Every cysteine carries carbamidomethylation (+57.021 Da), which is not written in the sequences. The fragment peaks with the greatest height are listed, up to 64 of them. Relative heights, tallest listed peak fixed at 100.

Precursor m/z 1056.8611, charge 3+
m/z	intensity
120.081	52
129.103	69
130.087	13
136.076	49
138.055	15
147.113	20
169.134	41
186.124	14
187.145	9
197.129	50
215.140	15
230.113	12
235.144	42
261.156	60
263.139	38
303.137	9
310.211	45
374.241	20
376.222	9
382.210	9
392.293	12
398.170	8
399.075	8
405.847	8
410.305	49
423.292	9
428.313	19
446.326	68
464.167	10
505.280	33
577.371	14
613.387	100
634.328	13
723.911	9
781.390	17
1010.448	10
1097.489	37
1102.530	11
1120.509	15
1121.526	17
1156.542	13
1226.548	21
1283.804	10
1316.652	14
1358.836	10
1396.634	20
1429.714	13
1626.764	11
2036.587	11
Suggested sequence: GKEDLQTNSFPVLLTQGLESNDFEMLNK as its M+1 isotope
Posterior probability: 0.90
Alternative assignments: nothing close
Modified residues: none
Chemical formula: C138H219N35O48S
Calculated monoisotopic mass: 3166.5492 Da
Bond coverage: 14 of 27
Source protein: WD repeat-containing protein 43 (WDR43, Q15061)
Position in protein: 453-480
Organism: Homo sapiens
Order not shown by the fragments: G1-K2, E3-F10, P11-V12, L14-Q16, G17-L18, N21-D22
Matched peaks:
- 120.081: immonium F
- 129.103: y1-H2O
- 130.087: y1-NH3
- 147.113: y1
- 186.124: b2
- 261.156: y2
- 263.139: b5-H2O^2
- 310.211: int PVL
- 374.241: y3
- 505.280: y4
- 634.328: y5
- 781.390: y6
- 1010.448: y8
- 1097.489: y9
- 1102.530: b10-H2O
- 1120.509: b10
- 1226.548: y10
- 1316.652: b12
- 1396.634: y12
- 1429.714: b13

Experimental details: Biological source: Homo sapiens. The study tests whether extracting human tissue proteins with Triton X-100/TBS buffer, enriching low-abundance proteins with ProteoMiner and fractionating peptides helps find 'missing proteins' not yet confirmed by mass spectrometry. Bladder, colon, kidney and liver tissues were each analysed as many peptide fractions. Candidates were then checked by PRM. Sample conditions: material: colon tissue; method: LC-MS/MS, Q Exactive HF. The peptides result from digestion with trypsin. MS/MS fragmentation: HCD.